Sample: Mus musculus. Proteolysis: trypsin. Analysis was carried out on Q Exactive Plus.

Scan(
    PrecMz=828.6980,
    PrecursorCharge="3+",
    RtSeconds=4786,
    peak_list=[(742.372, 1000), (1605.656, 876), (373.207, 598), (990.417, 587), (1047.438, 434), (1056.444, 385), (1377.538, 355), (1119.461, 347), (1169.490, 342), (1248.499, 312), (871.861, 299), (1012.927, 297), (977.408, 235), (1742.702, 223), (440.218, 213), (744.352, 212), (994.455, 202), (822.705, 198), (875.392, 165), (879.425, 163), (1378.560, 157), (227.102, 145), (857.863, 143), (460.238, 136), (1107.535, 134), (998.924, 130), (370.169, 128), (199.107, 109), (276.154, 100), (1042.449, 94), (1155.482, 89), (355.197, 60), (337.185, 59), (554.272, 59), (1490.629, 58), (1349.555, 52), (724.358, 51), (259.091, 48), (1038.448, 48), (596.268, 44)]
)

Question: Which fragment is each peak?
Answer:
199.11: internal PE-28
227.10: internal PE
259.09: internal EE
276.15: y2
355.20: y3-18
370.17: internal PNAS
373.21: y3
440.22: y8^2+
460.24: y4
554.27: y10^2+
596.27: internal PNASPE
724.36: y7-18
742.37: y7
744.35: b6
871.86: b14^2+
875.39: b7
879.43: y8
977.41: b16^2+
990.42: b8
994.46: y9
1012.93: b17^2+
1047.44: b18-18^2+
1056.44: b18^2+
1107.54: y10
1119.46: b9
1169.49: b20^2+
1248.50: b10
1349.56: a11
1377.54: b11
1490.63: b12
1605.66: b13
1742.70: b14

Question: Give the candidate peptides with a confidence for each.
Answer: (ac)-SSLREEMDEEELDHPNASPEK - confident, 99%

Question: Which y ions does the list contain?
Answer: y2, y3, y4, y7, y8, y9 and y10.